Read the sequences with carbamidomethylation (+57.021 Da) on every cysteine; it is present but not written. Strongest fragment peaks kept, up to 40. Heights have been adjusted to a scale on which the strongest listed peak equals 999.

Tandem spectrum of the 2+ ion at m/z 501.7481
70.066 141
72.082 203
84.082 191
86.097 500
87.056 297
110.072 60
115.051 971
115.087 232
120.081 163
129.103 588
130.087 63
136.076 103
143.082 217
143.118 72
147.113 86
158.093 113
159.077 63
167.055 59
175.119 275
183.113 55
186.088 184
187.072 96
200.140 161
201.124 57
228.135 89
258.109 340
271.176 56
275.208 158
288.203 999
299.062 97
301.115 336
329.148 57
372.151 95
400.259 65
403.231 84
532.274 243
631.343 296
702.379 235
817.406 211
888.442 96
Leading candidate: [Carbamyl]-AADAVEDLR
Probability correct: 99%
Other candidates: none in contention
Mods: carbamylation on the N-terminus | Calculated monoisotopic mass: 1001.4778 Da | Error: +3.8 ppm | Matched intensity: 68% | From protein: Protein kinase C and casein kinase substrate in neurons protein 2 (PACSIN2, Q9UNF0) | Residues: 276-284 | Observed mass: 1001.482 Da
Annotation:
288.203  y2
115.051  b1
86.097  imm L/I
258.109  int(ADA)
301.115  b3
87.056  a1
631.343  y5
175.119  y1
532.274  y4
702.379  y6
817.406  y7
72.082  imm V
186.088  b2
158.093  a2
888.442  y8
187.072  int(AD)
372.151  b4
403.231  y3
159.077  int(AD-CO)
271.176  y2-NH3

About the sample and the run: Origin (species): Homo sapiens. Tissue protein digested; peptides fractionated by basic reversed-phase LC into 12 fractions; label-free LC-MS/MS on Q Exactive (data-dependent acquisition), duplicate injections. Sample details: material: lung tissue; clinical group: lung squamous cell carcinoma tumor; method: label-free LC-MS/MS, Q Exactive, basic reversed-phase fractionation; fraction: bRPLC fraction 04. Enzyme: trypsin. MS/MS fragmentation: HCD.